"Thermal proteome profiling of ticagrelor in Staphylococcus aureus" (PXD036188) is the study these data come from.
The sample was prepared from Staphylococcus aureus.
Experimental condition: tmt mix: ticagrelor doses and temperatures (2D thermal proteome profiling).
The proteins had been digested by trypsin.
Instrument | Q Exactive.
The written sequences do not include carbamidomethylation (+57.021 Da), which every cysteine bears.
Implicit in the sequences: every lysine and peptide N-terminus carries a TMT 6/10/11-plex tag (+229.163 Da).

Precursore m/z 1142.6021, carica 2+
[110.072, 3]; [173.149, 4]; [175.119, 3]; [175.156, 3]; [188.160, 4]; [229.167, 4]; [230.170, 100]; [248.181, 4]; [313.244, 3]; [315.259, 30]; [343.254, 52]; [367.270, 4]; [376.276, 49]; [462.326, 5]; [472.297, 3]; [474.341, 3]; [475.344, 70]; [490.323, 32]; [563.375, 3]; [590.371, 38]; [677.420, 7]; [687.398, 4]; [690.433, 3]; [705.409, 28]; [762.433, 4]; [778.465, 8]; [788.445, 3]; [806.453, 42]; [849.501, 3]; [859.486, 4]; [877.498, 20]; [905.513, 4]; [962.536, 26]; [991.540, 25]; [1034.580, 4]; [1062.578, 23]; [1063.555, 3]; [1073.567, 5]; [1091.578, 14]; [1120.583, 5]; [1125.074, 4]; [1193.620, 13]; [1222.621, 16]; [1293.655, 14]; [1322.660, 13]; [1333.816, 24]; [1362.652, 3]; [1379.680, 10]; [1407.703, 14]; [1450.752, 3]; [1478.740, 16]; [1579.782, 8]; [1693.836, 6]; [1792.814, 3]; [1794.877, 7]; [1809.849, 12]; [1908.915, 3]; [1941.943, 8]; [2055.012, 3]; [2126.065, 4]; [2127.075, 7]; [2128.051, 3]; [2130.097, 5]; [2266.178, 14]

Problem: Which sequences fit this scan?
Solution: IFTNTANAMEGVTDDVK, probability 99%

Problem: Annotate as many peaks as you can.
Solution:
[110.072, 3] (unknown); [173.149, 4] (unknown); [175.119, 3] (unknown); [175.156, 3] (unknown); [188.160, 4] (unknown); [229.167, 4] (unknown); [230.170, 100] (cleaved tag); [248.181, 4] (unknown); [313.244, 3] (unknown); [315.259, 30] (a1); [343.254, 52] (b1); [367.270, 4] (unknown); [376.276, 49] (y1); [462.326, 5] (a2); [472.297, 3] (unknown); [474.341, 3] (unknown); [475.344, 70] (y2); [490.323, 32] (b2); [563.375, 3] (a3); [590.371, 38] (y3); [677.420, 7] (a4); [687.398, 4] (b4-H2O); [690.433, 3] (unknown); [705.409, 28] (b4); [762.433, 4] (unknown); [778.465, 8] (a5); [788.445, 3] (b5-H2O); [806.453, 42] (b5); [849.501, 3] (a6); [859.486, 4] (b6-H2O); [877.498, 20] (b6); [905.513, 4] (y6); [962.536, 26] (y7); [991.540, 25] (b7); [1034.580, 4] (a8); [1062.578, 23] (b8); [1063.555, 3] (unknown); [1073.567, 5] (y8-H2O); [1091.578, 14] (y8); [1120.583, 5] (unknown); [1125.074, 4] (unknown); [1193.620, 13] (b9); [1222.621, 16] (y9); [1293.655, 14] (y10); [1322.660, 13] (b10); [1333.816, 24] (unknown); [1362.652, 3] (b11-NH3); [1379.680, 10] (b11); [1407.703, 14] (y11); [1450.752, 3] (a12); [1478.740, 16] (b12); [1579.782, 8] (unknown); [1693.836, 6] (y14); [1792.814, 3] (b15-NH3); [1794.877, 7] (y15); [1809.849, 12] (b15); [1908.915, 3] (b16); [1941.943, 8] (y16); [2055.012, 3] (unknown); [2126.065, 4] (unknown); [2127.075, 7] (unknown); [2128.051, 3] (unknown); [2130.097, 5] (unknown); [2266.178, 14] (unknown)